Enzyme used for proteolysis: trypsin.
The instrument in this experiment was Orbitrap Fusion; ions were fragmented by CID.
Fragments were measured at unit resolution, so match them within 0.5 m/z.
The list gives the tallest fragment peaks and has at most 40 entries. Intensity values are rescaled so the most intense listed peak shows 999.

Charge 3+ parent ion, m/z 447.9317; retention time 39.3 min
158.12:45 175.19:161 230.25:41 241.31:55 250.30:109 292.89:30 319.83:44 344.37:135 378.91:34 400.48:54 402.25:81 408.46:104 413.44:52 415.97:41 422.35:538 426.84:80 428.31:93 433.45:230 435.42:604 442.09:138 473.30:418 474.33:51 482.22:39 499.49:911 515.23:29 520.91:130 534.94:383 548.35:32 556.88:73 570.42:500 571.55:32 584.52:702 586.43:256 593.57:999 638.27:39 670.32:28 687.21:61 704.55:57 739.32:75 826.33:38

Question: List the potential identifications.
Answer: [TMT6plex]-NEITRPGAVR (confidence 99%)

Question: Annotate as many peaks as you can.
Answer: y1 175.19, y4 402.25, y5++ 250.30, y7++ 378.91, y8++ 435.42, b1 344.37, b2 473.30, b3 586.43, b5++ 422.35, b8++ 534.94, b9++ 584.52, y1-NH3 158.12, b4-NH3 670.32, b5-H2O++ 413.44, b7++ or y5 499.49, prec-H2O+++ 442.09, b2 M+1 474.33